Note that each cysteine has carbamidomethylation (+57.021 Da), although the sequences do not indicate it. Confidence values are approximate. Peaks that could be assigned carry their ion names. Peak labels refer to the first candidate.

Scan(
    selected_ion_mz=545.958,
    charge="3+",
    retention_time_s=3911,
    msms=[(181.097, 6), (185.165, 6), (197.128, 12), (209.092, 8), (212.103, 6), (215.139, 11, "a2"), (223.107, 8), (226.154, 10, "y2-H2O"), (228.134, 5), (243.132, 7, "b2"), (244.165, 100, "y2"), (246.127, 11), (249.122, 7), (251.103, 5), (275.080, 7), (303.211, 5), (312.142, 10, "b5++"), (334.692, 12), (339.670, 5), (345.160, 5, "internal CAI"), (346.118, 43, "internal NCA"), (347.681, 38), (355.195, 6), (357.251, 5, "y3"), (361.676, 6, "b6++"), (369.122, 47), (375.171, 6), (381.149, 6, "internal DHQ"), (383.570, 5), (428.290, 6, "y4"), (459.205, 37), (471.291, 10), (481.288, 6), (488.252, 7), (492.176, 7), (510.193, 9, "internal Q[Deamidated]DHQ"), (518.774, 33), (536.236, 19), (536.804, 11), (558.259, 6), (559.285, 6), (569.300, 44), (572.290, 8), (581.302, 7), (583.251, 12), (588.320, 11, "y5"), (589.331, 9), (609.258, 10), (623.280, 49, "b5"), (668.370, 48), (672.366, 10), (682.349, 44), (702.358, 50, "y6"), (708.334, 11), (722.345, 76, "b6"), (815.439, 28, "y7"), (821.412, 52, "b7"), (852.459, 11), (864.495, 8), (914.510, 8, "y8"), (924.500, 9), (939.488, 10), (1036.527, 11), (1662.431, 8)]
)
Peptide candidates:
1. IQ[Deamidated]DHQVVINCAIPK, favoured
2. IQDHQ[Deamidated]VVINCAIPK, outside chance
Same sequence; the site is what is uncertain.
Looks chimeric with: EPCITPSGITYDRK [z=3] - y2 303.211, y4 581.302, y5 682.349, y7 852.459, y8 939.488

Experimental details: Sample origin: Homo sapiens. Sample details: run type: fraction series; material: cell lysate tryptic digest; method: 2D SCX-RP UHPLC-MS/MS, long gradients; fraction: SCX 50 mM salt step. Cleavage enzyme: trypsin. Which fragmentation method? HCD.